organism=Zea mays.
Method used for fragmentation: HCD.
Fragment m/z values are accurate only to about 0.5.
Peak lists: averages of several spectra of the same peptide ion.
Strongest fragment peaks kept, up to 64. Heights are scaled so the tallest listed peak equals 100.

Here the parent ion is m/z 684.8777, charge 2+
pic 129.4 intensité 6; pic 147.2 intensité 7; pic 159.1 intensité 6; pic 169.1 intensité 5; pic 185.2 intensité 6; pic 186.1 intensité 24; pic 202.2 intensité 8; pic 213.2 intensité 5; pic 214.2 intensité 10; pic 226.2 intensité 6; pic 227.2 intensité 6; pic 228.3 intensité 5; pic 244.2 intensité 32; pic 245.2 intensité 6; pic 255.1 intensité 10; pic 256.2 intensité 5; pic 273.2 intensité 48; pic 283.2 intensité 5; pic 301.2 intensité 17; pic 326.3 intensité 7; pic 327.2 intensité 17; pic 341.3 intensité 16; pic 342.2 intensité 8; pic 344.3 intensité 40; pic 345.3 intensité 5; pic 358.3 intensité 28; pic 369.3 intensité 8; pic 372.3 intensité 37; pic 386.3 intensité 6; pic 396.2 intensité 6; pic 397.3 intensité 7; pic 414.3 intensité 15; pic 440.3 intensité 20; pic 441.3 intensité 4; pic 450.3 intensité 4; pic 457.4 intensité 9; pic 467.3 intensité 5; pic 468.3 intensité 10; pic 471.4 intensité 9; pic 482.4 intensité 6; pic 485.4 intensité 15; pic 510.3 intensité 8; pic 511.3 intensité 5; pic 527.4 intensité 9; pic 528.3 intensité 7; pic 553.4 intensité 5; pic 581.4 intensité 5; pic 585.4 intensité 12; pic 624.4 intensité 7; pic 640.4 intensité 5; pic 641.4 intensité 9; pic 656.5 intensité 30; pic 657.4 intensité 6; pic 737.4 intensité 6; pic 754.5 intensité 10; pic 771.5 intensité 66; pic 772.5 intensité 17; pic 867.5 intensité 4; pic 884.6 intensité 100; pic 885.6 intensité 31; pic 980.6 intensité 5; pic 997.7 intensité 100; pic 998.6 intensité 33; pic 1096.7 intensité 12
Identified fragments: 147.2: y1 | 244.2: y2 | 358.3: y3 | 471.4: y4 | 585.4: y5 | 656.5: y6 | 771.5: y7 | 386.3: y7++ | 884.6: y8 | 997.7: y9 | 1096.7: y10 | 159.1: b2 | 273.2: b3 | 372.3: b4 | 485.4: b5 | 226.2: y2-H2O | 227.2: y2-NH3 | 341.3: y3-NH3 | 754.5: y7-NH3 | 867.5: y8-NH3 | 980.6: y9-NH3 | 255.1: b3-H2O | 467.3: b5-H2O | 468.3: b5-NH3 | 581.4: b6-NH3 | 344.3: a4 | 457.4: a5 | 657.4: y6 isotope | 772.5: y7 isotope | 885.6: y8 isotope | 998.6: y9 isotope
ID: ASNVLLDANLNPK
Probability correct: 99%
Modifications: none | Molecular formula: C59H101N17O20 | Calculated monoisotopic mass: 1367.7409 Da | Explained intensity: 73% | Bond coverage: 11 of 12 | Residues whose order the peaks leave open: A1-S2